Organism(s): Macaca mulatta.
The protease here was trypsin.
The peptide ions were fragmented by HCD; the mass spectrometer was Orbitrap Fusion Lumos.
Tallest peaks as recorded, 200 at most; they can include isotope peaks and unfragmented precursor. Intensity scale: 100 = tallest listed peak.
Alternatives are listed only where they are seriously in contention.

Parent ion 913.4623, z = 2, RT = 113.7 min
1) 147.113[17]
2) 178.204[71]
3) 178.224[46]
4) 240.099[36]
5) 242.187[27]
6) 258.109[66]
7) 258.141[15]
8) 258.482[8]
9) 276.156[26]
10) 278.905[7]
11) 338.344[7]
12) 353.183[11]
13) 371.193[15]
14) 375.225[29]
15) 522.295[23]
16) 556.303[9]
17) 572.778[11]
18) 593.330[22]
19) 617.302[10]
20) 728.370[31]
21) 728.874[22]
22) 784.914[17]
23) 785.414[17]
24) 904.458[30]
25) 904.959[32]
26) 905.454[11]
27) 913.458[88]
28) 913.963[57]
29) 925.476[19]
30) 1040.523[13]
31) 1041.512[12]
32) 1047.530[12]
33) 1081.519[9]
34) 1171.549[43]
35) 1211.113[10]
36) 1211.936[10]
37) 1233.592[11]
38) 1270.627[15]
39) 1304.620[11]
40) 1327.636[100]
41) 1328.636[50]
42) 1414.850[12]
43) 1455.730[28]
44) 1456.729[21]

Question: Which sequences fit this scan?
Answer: EQLKGVMDNFAAFVEK (0.99)

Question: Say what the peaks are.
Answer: 147.113 = y1, 240.099 = b2-H2O, 242.187 = LK internal, 258.109 = b2, 258.141 = y2-H2O, 276.156 = y2, 353.183 = b3-H2O, 371.193 = b3, 375.225 = y3, 522.295 = y4, 556.303 = b5, 572.778 = b10-H2O^2, 593.330 = y5, 617.302 = b11^2, 728.370 = y13^2, 728.874 = y13^2+i, 784.914 = y14^2, 785.414 = y14^2+i, 904.458 = p-H2O^2, 904.959 = p-H2O^2+i, 905.454 = p-H2O^2+2i, 913.458 = p^2, 913.963 = p^2+i, 925.476 = y8, 1171.549 = y10, 1233.592 = b11, 1270.627 = y11, 1304.620 = b12, 1327.636 = y12, 1328.636 = y12+i, 1455.730 = y13, 1456.729 = y13+i

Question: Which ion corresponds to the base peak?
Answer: The ion observed at m/z 1327.636 is y12. It represents the last 12 residues (GVMDNFAAFVEK), charge 1+.

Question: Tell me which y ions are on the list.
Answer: y1, y2, y3, y4, y5, y8, y10, y11, y12, y13 and y14.

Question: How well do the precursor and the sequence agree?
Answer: theoretical_mz=913.4613; error=+1.1 ppm.

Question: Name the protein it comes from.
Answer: Albumin (ALB, Q28522), residues 558 to 573 (not unique: other genes encoding it, 1).